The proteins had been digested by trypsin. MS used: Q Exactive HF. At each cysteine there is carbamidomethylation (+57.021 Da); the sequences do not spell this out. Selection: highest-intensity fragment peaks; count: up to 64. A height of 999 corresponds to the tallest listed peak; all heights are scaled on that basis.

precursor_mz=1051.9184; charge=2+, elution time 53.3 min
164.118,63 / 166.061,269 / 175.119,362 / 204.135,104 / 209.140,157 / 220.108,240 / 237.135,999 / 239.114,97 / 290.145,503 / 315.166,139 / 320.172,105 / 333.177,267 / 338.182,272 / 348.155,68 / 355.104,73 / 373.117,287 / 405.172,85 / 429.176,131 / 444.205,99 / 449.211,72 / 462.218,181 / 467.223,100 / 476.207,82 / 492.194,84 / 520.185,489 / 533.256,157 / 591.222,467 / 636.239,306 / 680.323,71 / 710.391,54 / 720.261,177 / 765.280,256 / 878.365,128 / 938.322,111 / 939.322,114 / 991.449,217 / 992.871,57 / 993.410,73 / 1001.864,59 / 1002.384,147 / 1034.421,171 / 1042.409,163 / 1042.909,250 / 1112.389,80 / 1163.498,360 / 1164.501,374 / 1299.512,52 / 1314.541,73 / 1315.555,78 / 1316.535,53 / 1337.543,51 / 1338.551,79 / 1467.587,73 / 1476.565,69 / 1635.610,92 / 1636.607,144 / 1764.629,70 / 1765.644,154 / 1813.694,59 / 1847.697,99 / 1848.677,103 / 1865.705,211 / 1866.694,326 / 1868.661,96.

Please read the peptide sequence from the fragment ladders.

Precursor record: m/z 1051.9184 | charge 2+ | neutral mass 2101.822 Da.

y series, C-terminal end first, starting from the mass of water plus a proton (19.018):
y1 175.119: +156.101 = R
y2 290.145: +115.026 = D
y3 405.172: +115.027 = D
y4 476.207: +71.035 = A
y5 636.239: +160.032 = C(+57.02)
y6 765.280: +129.041 = E
y7 878.365: +113.085 = L/I
y8 991.449: +113.084 = L/I
y10 1163.498: +172.049 = a gap that could be D + G
y11 1316.535: +153.037 = H(+15.99)
y12 1476.565: +160.030 = C(+57.02)
y13 1636.607: +160.042 = C(+57.02)
y14 1765.644: +129.037 = E
y15 1866.694: +101.050 = T
Gap between the last y ion and the whole peptide (MH+): 236.14 = a gap that could be H + V

We read the b series from the N-terminus, starting from a proton (1.007):
b2 237.135: +236.128 = a gap that could be H + V
b3 338.182: +101.047 = T
b4 467.223: +129.041 = E
b ion 1112.389: +645.166 = a gap, not read here
b ion 1338.551: +226.162 = tentatively L/I + L/I
b ion 1467.587: +129.036 = E
b ion 1813.694: +346.107 = a gap that could be C(+57.02) + W
Last b -> MH+ - H2O (whole peptide): 271.12 = a gap that could be D + R

Combined: (236.128 Da)TECCH(+15.99)(172.049 Da)LLECADDR. These steps give only the mass of each gap. Any L could be I.

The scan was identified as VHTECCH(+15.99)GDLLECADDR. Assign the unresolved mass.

236.128 = VH (calculated 236.127)
172.049 = GD (calculated 172.048)
Total: 2101.825 Da calculated, 2101.822 Da from the precursor.

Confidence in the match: good
Matched peaks:
y1	175.119
y2	290.145
y3	405.172
y4	476.207
y5	636.239
y6	765.280
y7	878.365
y8	991.449
y10	1163.498
y11	1316.535
y12	1476.565
y13	1636.607
y14	1765.644
y15	1866.694
y16^2+	1002.384
b2	237.135
b3	338.182
b4	467.223
b9	1112.389
b11	1338.551
b12	1467.587
b15	1813.694
y11-NH3	1299.512
y15-H2O	1848.677
b3-H2O	320.172
b4-H2O	449.211
a2	209.140
p-H2O^2+	1042.909
internal HT	239.114
y10 isotope	1164.501